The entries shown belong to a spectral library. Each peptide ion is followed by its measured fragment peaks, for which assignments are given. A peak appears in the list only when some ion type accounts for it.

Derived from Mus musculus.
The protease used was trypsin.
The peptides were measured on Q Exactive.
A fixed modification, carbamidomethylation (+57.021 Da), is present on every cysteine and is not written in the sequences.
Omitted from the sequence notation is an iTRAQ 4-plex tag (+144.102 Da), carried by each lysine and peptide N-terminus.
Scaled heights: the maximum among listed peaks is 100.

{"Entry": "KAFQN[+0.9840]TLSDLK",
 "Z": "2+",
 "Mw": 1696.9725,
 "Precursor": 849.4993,
 "mz_array": [145.108,291.215,404.299,417.308,439.753,519.325,606.355,607.420,635.413,719.442,735.475,763.473,820.489,878.495,935.515,1294.691],
 "intensity_array": [29,67,100,9,8,10,15,15,13,7,8,26,28,33,13,6],
 "ann": ["intact tag","y1","y2","b1","b5 2+","y3","y4","a3","b3","y5","a4","b4","y6","b5","y7","b9"]}
Chance of being right: 0.90

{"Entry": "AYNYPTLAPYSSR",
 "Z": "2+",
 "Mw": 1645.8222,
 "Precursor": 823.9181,
 "mz_array": [136.075,145.109,175.119,188.151,216.146,379.210,465.258,493.253,592.273,609.299,656.315,991.519,1154.583],
 "intensity_array": [20,100,43,24,38,25,18,65,18,17,20,55,20],
 "ann": ["imm. Y","intact tag","y1","a1","b1","b2","a3","b3","y5-NH3","y5","b4","y9","y10"]}
Chance of being right: 0.99

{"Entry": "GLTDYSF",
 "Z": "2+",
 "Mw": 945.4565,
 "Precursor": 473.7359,
 "mz_array": [120.081,136.076,145.108,166.086,202.130,253.118,287.220,315.215,398.252,416.262,513.279,531.289,666.359,694.354],
 "intensity_array": [58,35,29,50,11,13,10,14,11,12,10,100,8,7],
 "ann": ["imm. F","imm. Y","intact tag","y1","b1","y2","a2","b2","b3-H2O","b3","b4-H2O","b4","a5","b5"]}
Chance of being right: 0.99